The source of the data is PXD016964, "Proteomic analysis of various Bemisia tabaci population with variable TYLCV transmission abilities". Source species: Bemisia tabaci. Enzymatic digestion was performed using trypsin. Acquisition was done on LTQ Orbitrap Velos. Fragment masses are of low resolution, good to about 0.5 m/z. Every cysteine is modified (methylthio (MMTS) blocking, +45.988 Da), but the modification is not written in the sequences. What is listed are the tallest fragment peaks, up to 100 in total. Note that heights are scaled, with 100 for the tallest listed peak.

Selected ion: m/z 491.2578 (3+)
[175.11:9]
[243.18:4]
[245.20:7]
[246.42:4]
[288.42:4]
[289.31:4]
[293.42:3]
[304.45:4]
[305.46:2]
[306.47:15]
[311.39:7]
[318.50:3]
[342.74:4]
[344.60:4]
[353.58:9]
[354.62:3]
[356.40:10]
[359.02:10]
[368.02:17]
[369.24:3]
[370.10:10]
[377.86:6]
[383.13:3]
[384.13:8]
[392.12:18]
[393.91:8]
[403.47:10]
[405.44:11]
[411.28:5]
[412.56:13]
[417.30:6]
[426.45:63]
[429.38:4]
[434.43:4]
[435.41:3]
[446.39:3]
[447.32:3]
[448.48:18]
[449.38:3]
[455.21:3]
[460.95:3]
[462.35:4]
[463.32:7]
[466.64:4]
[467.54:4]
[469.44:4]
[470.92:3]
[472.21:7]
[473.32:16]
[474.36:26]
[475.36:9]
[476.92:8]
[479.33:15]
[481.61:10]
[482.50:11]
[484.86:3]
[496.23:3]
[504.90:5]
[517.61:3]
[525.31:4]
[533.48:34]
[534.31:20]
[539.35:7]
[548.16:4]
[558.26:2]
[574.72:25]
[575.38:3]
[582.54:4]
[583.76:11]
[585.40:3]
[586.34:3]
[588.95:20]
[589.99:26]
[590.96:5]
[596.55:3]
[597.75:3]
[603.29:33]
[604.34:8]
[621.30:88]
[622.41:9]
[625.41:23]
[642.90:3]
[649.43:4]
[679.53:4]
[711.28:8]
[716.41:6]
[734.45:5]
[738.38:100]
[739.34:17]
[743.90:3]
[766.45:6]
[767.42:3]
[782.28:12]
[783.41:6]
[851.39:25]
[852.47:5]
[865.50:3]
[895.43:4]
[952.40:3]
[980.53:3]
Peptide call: [-17.0265]-QRIEDLIESVMR
Estimated probability: 99%
Mods: cyclisation to pyroglutamate on the N-terminus
Molecular formula: C62H106N18O21S
Calculated mass: 1470.7501 Da
Mass error: +1.0 ppm
Share of listed intensity explained: 46%
Bond coverage: 8 of 11
Peak assignments:
y1 175.11
y6 2+ 368.02
b6 2+ 370.10
y3 405.44
b7 2+ 426.45
y4-H2O 474.36
y4-H2O M+1 475.36
y8 2+ or b8-H2O 2+ 481.61
b10 2+ 583.76
y10 2+ 603.29
y5 621.30
y5 M+1 622.41
b5 625.41
y6 734.45
b6 738.38
b6 M+1 739.34
b7 851.39
b7 M+1 852.47
b8 980.53